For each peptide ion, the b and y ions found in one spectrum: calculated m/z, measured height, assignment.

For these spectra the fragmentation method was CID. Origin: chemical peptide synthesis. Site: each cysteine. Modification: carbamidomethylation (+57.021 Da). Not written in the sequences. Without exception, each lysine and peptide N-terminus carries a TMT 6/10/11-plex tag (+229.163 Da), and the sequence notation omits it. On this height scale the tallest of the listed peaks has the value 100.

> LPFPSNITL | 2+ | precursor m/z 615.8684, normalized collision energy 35
233.150;45 y2,343.254;23 b1,346.234;3 y3,460.277;2 y4,587.375;91 b3,644.361;80 y6,771.460;3 b5,885.503;30 b6,
888.483;22 y8,998.587;100 b7

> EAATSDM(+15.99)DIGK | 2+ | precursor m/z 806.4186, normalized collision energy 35
359.213;18 b1,376.276;10 y1,430.250;18 b2,433.297;21 y2,501.287;24 b3,546.381;100 y3,556.279;1 y8^2+,602.335;14 b4,
627.316;2 y10^2+,661.408;9 y4,689.367;11 b5,923.471;4 y6,951.429;3 b7,1010.503;10 y7,1066.456;51 b8,1111.550;14 y8,
1179.540;12 b9,1182.587;8 y9,1236.562;4 b10,1253.625;11 y10

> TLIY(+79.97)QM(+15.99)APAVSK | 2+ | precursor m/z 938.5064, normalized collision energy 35
331.218;12 b1,376.276;15 y1,444.302;21 b2,463.308;43 y2,538.802;2 y8^2+,557.386;31 b3,562.376;13 y3,633.413;6 y4,
716.859;1 y10^2+,730.466;100 y5,773.401;2 y11^2+,800.416;21 b4,801.503;33 y6,928.474;16 b5,948.539;5 y7,1075.510;17 b6,
1076.597;13 y8,1146.547;47 b7,1314.637;8 b9,1319.627;18 y9,1413.705;23 b10,1432.711;13 y10,1500.737;2 b11,1545.795;8 y11

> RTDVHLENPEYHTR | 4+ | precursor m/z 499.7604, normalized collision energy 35
175.119;2 y1,207.116;5 y3^2+,276.167;8 y2,280.163;6 b5^3+,288.648;17 y4^2+,301.677;26 b3^2+,351.211;14 b4^2+,353.169;1 y5^2+,
360.871;11 b7^3+,398.886;68 b8^3+,401.696;78 y6^2+,413.226;29 y3,419.740;25 b5^2+,431.237;22 b9^3+,432.542;3 y10^3+,458.717;25 y7^2+,
465.565;33 y11^3+,474.251;47 b10^3+,476.282;15 b6^2+,487.319;8 b2,523.239;2 y8^2+,528.605;7 b11^3+,537.590;2 y13^3+,540.804;33 b7^2+,
574.292;8 b12^3+,576.289;70 y4,579.781;3 y9^2+,597.825;100 b8^2+,602.346;10 b3,607.974;5 b13^3+,646.351;1 b9^2+,648.310;3 y10^2+,
697.844;11 y11^2+,701.414;3 b4,705.331;9 y5,710.873;32 b10^2+,792.404;8 b11^2+,802.384;13 y6,916.427;2 y7

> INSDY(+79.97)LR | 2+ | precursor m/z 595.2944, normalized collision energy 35
175.119;9 y1,288.203;3 y2,343.254;23 b1,457.297;16 b2,531.233;87 y3,544.329;4 b3,646.260;4 y4,659.356;100 b4,
733.292;14 y5,847.335;34 y6,902.386;22 b5,1015.470;33 b6

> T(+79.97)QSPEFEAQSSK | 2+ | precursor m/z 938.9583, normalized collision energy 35
376.276;15 y1,411.184;22 b1,463.308;19 y2,539.243;6 b2,550.340;22 y3,626.275;24 b3,669.841;2 y10^2+,678.398;12 y4,
723.328;7 b4,749.435;39 y5,852.370;15 b5,878.478;16 y6,999.439;6 b6,1025.547;25 y7,1128.481;14 b7,1154.589;10 y8,
1199.518;6 b8,1251.642;100 y9,1327.577;7 b9,1338.674;27 y10,1414.609;6 b10,1466.732;27 y11,1501.641;4 b11

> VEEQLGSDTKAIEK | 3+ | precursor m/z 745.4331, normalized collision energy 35
329.239;6 b1,376.276;9 y1,458.281;8 b2,505.318;8 y2,523.852;4 y5^2+,574.376;100 y6^2+,587.324;9 b3,618.402;7 y3,
631.890;4 y7^2+,675.406;3 y8^2+,689.440;9 y4,703.916;11 y9^2+,715.382;8 b4,760.458;8 y10^2+,773.430;12 b10^2+,808.948;13 b11^2+,
824.488;7 y11^2+,828.466;7 b5,865.490;12 b12^2+,885.488;4 b6,889.009;12 y12^2+,930.012;17 b13^2+,953.530;18 y13^2+,972.520;2 b7,
1046.697;2 y5,1087.547;40 b8,1147.745;2 y6,1262.772;1 y7,1406.826;1 y9

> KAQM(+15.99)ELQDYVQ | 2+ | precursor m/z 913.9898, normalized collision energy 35
531.805;2 b5^2+,587.428;3 b1,588.347;5 b6^2+,652.294;8 y5,658.465;2 b2,709.889;73 b8^2+,786.524;3 b3,791.421;52 b9^2+,
840.955;100 b10^2+,933.559;2 b4,1062.602;3 b5,1175.686;5 b6,1240.551;1 y10,1303.744;3 b7,1418.771;1 b8,1581.835;1 b9

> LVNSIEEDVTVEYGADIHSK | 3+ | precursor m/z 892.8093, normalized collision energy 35
300.687;7 y3^2+,343.254;5 b1,357.229;7 y4^2+,376.276;34 y1,414.742;13 y5^2+,442.323;11 b2,450.261;5 y6^2+,463.308;65 y2,
478.772;11 y7^2+,556.366;19 b3,560.303;27 y8^2+,600.367;100 y3,624.825;4 y9^2+,643.398;18 b4,674.359;17 y10^2+,713.451;39 y4,
724.883;13 y11^2+,756.482;66 b5,774.417;14 y12^2+,828.478;60 y5,831.930;5 y13^2+,885.524;16 b6,896.452;1 y14^2+,899.515;9 y6,
956.536;72 y7,960.973;3 y15^2+,1014.567;29 b7,1017.515;1 y16^2+,1061.031;5 y17^2+,1107.560;36 b18^2+,1118.053;11 y18^2+,1119.600;56 y8,
1129.594;56 b8,1151.076;24 b19^2+,1167.587;6 y19^2+,1228.662;50 b9,1248.642;44 y9,1329.710;27 b10,1347.711;9 y10,1428.778;8 b11,
1448.758;10 y11,1547.827;2 y12,1557.821;18 b12,1720.884;6 b13,1848.943;2 b15,1963.970;7 b16

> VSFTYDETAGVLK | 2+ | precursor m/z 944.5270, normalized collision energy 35
329.239;51 b1,376.276;89 y1,416.271;46 b2,473.792;3 y7^2+,489.360;100 y2,563.339;50 b3,588.428;21 y3,645.450;94 y4,
663.361;4 y10^2+,664.387;73 b4,716.487;63 y5,817.534;84 y6,827.450;54 b5,946.577;73 y7,1061.604;64 y8,1071.520;71 b7,
1172.567;43 b8,1224.667;65 y9,1243.604;48 b9,1300.626;47 b10,1325.715;62 y10,1399.694;79 b11,1472.783;33 y11,1512.778;63 b12,
1559.815;99 y12

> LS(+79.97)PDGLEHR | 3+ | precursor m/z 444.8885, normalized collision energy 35
156.593;1 y2^2+,175.119;2 y1,277.656;1 y4^2+,306.167;18 y5^2+,312.178;12 y2,412.206;100 y7^2+,510.253;4 b2,554.305;1 y4,
579.773;1 b8^2+,611.326;4 y5,722.332;6 b4,779.354;4 b5